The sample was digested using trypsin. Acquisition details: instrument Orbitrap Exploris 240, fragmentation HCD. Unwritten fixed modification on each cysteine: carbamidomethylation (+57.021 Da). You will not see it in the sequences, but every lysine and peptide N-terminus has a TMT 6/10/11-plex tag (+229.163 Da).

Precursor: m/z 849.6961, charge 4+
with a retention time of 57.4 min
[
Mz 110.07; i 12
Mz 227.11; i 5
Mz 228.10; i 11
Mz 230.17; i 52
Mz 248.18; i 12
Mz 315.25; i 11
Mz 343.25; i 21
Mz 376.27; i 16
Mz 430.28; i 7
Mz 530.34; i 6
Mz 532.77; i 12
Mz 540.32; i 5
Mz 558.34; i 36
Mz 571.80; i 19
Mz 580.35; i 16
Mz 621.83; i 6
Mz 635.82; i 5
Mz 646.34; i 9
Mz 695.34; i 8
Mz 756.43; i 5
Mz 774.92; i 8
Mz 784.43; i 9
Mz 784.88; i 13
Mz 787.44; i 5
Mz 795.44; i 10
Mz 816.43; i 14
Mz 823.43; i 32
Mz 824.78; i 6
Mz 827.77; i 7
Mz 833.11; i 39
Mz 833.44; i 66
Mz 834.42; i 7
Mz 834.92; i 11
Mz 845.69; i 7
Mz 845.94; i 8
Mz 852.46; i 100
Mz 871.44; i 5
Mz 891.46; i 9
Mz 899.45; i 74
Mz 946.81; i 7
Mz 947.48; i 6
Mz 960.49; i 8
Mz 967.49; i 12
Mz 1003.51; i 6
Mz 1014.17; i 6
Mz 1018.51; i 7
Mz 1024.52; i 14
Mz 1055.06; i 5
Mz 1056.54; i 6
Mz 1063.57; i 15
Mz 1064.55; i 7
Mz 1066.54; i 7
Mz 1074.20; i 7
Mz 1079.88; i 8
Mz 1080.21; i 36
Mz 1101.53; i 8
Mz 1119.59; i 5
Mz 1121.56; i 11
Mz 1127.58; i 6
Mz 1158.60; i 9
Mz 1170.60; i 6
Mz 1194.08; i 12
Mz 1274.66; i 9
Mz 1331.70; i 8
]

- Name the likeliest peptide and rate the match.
  ISQPEDSRQPSNVIRQPLGPDGSQGFK 99%

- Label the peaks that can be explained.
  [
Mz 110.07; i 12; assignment ?
Mz 227.11; i 5; assignment ?
Mz 228.10; i 11; assignment ?
Mz 230.17; i 52; assignment intact tag
Mz 248.18; i 12; assignment ?
Mz 315.25; i 11; assignment a1
Mz 343.25; i 21; assignment b1
Mz 376.27; i 16; assignment y1
Mz 430.28; i 7; assignment b2
Mz 530.34; i 6; assignment a3
Mz 532.77; i 12; assignment y8++
Mz 540.32; i 5; assignment b3-H2O
Mz 558.34; i 36; assignment b3
Mz 571.80; i 19; assignment b8++
Mz 580.35; i 16; assignment y3
Mz 621.83; i 6; assignment ?
Mz 635.82; i 5; assignment b9++
Mz 646.34; i 9; assignment b15+++
Mz 695.34; i 8; assignment ?
Mz 756.43; i 5; assignment a5
Mz 774.92; i 8; assignment ?
Mz 784.43; i 9; assignment b5
Mz 784.88; i 13; assignment b12++
Mz 787.44; i 5; assignment ?
Mz 795.44; i 10; assignment y5
Mz 816.43; i 14; assignment ?
Mz 823.43; i 32; assignment ?
Mz 824.78; i 6; assignment ?
Mz 827.77; i 7; assignment ?
Mz 833.11; i 39; assignment y21+++
Mz 833.44; i 66; assignment y21+++ M+1
Mz 834.42; i 7; assignment b13++
Mz 834.92; i 11; assignment b13++ M+1
Mz 845.69; i 7; assignment ?
Mz 845.94; i 8; assignment ?
Mz 852.46; i 100; assignment y6
Mz 871.44; i 5; assignment y22+++
Mz 891.46; i 9; assignment ?
Mz 899.45; i 74; assignment b6
Mz 946.81; i 7; assignment y24+++
Mz 947.48; i 6; assignment ?
Mz 960.49; i 8; assignment b15-NH3++
Mz 967.49; i 12; assignment y7
Mz 1003.51; i 6; assignment ?
Mz 1014.17; i 6; assignment ?
Mz 1018.51; i 7; assignment y26+++
Mz 1024.52; i 14; assignment b16-NH3++
Mz 1055.06; i 5; assignment y18-NH3++
Mz 1056.54; i 6; assignment ?
Mz 1063.57; i 15; assignment y18++
Mz 1064.55; i 7; assignment y8
Mz 1066.54; i 7; assignment ?
Mz 1074.20; i 7; assignment ?
Mz 1079.88; i 8; assignment ?
Mz 1080.21; i 36; assignment ?
Mz 1101.53; i 8; assignment ?
Mz 1119.59; i 5; assignment ?
Mz 1121.56; i 11; assignment y9
Mz 1127.58; i 6; assignment ?
Mz 1158.60; i 9; assignment ?
Mz 1170.60; i 6; assignment ?
Mz 1194.08; i 12; assignment ?
Mz 1274.66; i 9; assignment ?
Mz 1331.70; i 8; assignment y11
]

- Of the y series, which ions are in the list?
  y1, y3, y5, y6, y7, y8, y9, y11, y18, y21, y22, y24 and y26.

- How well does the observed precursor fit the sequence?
  Using the theoretical m/z of 849.7073, one obtains an error of -13.1 ppm.

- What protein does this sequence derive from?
  SUZ RNA-binding domain-containing (Szrd1, Q6NXN1), residues 123 to 149.